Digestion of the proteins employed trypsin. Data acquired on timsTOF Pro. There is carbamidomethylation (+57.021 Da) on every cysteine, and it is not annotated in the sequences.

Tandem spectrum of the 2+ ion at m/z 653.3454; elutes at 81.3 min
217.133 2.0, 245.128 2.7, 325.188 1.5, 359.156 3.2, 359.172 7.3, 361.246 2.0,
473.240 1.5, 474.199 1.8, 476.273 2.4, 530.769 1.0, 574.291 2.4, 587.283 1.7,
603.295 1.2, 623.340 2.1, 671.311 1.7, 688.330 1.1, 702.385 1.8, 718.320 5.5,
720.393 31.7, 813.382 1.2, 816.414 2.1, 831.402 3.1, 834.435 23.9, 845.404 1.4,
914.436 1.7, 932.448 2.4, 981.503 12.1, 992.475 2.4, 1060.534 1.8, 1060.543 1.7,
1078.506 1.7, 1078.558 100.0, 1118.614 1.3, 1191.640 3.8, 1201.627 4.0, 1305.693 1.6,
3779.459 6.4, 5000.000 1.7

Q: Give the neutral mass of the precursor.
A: Mass (neutral) 1304.676 Da, computed as (m/z − 1.00728) × 2.

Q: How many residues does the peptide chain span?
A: 11 amino acid residues.

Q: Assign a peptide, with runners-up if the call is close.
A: {"NLPFNPFDLTK": "99%"}

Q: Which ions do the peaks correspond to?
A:
internal-PF-CO	217.133
internal-PF	245.128
b3	325.188
internal-PFN	359.172
y3	361.246
internal-PFDL	473.240
internal-NPFD	474.199
y4	476.273
internal-PFDLT	574.291
internal-PFNPF	603.295
y5	623.340
y6-H2O	702.385
internal-PFNPFD	718.320
y6	720.393
y7	834.435
y8	981.503
y9-H2O	1060.543
y9	1078.558
y10	1191.640